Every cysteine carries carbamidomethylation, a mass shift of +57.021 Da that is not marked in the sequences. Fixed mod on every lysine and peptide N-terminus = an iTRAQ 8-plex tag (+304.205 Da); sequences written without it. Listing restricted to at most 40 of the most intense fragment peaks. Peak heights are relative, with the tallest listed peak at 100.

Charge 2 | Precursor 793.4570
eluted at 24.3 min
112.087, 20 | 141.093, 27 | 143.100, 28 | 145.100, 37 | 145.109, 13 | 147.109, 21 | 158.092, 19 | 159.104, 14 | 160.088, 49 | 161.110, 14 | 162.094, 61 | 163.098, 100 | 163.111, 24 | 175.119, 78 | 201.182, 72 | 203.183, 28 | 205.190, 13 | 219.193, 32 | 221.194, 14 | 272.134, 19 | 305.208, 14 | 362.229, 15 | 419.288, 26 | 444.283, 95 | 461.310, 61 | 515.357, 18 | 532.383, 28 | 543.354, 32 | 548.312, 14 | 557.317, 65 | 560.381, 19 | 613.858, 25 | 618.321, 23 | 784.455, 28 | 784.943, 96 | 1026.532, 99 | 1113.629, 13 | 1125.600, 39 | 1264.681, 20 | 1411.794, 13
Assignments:
y1 +R	175.119
y10	1026.532
y11 +V	1125.600
b1 +R	461.310
b2 +V	560.381
b8	1113.629
b8 2+	557.317
b9 2+ +L	613.858
b11 +AN	1411.794
y1-NH3	158.092
y2-NH3	272.134
b2-NH3	543.354
b8-H2O 2+	548.312
a2	532.383
prec-H2O 2+	784.455
prec-NH3 2+	784.943
immonium R-NH3	112.087
Sequence: RVPGSPTNLANR
Posterior probability: 0.90
Close rivals: none
PTMs: only the fixed ones | Formula: C60[13C]7H116N23[15N]O20 | Calculated mass: 1584.9003 Da | Share of listed intensity explained: 47% | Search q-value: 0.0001 | Protein: Basement membrane-specific heparan sulfate proteoglycan core protein (HSPG2, P98160) | Location: 3708-3719 | Protein's organism: Homo sapiens | Neutral mass: 1584.899 Da | Residues whose order the peaks leave open: P3-N8, A10-N11

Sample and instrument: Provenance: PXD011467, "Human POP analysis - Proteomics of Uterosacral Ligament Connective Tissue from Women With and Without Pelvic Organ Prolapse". Sample from Homo sapiens. Sample conditions: material: uterosacral ligament connective tissue. Digest: trypsin. What were the spectra measured on? Q Exactive.